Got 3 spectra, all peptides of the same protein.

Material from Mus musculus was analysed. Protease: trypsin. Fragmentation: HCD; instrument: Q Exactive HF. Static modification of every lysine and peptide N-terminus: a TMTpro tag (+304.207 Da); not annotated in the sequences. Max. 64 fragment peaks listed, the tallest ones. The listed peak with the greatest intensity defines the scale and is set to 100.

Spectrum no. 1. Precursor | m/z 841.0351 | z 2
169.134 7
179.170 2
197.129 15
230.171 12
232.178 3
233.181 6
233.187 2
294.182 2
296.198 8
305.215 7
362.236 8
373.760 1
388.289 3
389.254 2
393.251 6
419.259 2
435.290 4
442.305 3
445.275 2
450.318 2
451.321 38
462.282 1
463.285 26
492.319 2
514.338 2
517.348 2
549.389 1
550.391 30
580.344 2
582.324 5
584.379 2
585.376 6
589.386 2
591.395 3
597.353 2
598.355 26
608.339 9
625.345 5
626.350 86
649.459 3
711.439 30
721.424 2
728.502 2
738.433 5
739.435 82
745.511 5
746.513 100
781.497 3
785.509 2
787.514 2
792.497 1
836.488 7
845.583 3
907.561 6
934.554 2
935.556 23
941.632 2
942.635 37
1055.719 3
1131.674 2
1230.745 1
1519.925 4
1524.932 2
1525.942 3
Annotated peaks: {"internal-PV-CO": 169.134, "internal-PV": 197.129, "internal-PVP": 294.182, "internal-VPV": 296.198, "cleaved tag": 305.215, "b(1)": 362.236, "internal-PVPV": 393.251, "a(2)": 435.290, "b(2)-H2O": 445.275, "y(1)": 451.321, "b(2)": 463.285, "internal-PVPVV": 492.319, "y(2)": 550.391, "a(3)": 598.355, "b(3)-H2O": 608.339, "b(3)": 626.350, "y(3)": 649.459, "a(4)": 711.439, "b(4)-H2O": 721.424, "y(4)-H2O": 728.502, "b(4)": 739.435, "y(4)": 746.513, "b(5)": 836.488, "y(5)": 845.583, "a(6)": 907.561, "b(6)": 935.556, "y(6)": 942.635, "y(7)": 1055.719, "b(8)": 1131.674, "b(9)": 1230.745}
Candidates, best first:
1. GTYIPVPVVK (confidence 99%)

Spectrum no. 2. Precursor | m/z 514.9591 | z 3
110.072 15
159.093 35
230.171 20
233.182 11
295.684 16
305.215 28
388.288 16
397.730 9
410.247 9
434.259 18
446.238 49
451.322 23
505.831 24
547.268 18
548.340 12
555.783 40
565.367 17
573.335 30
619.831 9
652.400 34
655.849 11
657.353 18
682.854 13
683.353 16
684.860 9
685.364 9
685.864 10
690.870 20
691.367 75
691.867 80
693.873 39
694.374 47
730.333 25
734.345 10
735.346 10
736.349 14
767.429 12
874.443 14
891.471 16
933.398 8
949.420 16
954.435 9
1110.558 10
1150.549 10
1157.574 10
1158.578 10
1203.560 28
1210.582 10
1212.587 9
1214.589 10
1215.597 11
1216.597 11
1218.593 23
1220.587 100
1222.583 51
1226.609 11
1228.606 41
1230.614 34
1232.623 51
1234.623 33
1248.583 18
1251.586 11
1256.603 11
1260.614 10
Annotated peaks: {"immonium W": 159.093, "b(2)^2+": 295.684, "cleaved tag": 305.215, "b(1)": 434.259, "b(4)^2+": 446.238, "y(1)": 451.322, "y(2)-NH3": 548.340, "y(2)": 565.367, "b(2)-NH3": 573.335, "y(3)": 652.400, "y(4)": 767.429, "b(4)-NH3": 874.443, "b(4)": 891.471}
Candidates, best first:
1. ERWDSNK (confidence 99%)

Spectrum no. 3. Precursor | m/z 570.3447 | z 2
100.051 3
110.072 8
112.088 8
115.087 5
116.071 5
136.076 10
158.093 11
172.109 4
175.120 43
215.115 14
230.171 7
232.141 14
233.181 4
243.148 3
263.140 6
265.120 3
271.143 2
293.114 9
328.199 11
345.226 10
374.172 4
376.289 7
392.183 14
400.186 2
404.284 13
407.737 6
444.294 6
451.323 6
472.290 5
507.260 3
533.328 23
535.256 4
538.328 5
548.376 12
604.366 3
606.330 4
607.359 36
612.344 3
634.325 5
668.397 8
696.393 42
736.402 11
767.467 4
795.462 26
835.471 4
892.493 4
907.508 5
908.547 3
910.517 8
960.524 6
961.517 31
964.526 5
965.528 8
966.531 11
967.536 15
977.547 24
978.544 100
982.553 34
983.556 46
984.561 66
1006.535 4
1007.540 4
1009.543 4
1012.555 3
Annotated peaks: {"immonium R-NH3": 112.088, "immonium Y": 136.076, "y(1)-NH3": 158.093, "y(1)": 175.120, "y(2)-NH3": 215.115, "y(2)": 232.141, "y(3)-NH3": 328.199, "y(3)": 345.226, "internal-EYV-H2O": 374.172, "a(1)": 376.289, "internal-EYV": 392.183, "b(1)": 404.284, "y(4)": 444.294, "b(2)": 533.328, "y(5)": 607.359, "a(3)": 668.397, "b(3)": 696.393, "y(6)": 736.402, "a(4)": 767.467, "b(4)": 795.462, "b(5)": 908.547}
Candidates, best first:
1. VEYVIGR (confidence 99%)

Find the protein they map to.
Coagulation factor XIII A chain (F13a1, Q8BH61).

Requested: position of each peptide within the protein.
ERWDSNK (56-62), VEYVIGR (102-108), GTYIPVPVVK (115-124).

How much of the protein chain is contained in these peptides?
3% of the protein: 24 of 732 residues.